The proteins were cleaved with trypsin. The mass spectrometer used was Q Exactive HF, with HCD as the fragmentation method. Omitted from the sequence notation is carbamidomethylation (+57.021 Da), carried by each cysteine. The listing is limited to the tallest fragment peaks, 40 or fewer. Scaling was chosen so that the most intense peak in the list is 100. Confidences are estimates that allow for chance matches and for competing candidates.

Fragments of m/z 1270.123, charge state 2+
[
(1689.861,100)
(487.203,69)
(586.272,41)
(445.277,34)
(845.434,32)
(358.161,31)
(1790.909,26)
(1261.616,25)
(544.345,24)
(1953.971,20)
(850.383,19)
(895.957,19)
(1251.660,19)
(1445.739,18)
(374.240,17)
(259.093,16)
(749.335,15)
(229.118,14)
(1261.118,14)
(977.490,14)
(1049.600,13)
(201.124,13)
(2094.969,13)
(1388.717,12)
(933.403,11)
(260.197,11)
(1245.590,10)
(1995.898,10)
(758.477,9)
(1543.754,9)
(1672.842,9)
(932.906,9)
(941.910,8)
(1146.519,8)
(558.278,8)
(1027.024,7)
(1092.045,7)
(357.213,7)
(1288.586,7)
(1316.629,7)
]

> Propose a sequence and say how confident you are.
- DIEEVYTPFGHSDYQTIVANIK 99%

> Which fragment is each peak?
[(260.20, "y2"), (374.24, "y3"), (445.28, "y4"), (544.35, "y5"), (758.48, "y7"), (1049.60, "y9"), (1251.66, "y11"), (1388.72, "y12"), (1445.74, "y13"), (1689.86, "y15"), (845.43, "y15++"), (1790.91, "y16"), (895.96, "y16++"), (1953.97, "y17"), (977.49, "y17++"), (1027.02, "y18++"), (229.12, "b2"), (358.16, "b3"), (487.20, "b4"), (586.27, "b5"), (749.34, "b6"), (850.38, "b7"), (1288.59, "b11"), (941.91, "b16++"), (1995.90, "b17"), (2094.97, "b18"), (357.21, "y3-NH3"), (1672.84, "y15-NH3"), (932.91, "b16-H2O++"), (933.40, "b16-NH3++"), (201.12, "a2"), (558.28, "a5"), (1261.12, "parent-H2O++"), (1261.62, "parent-NH3++"), (259.09, "EE internal")]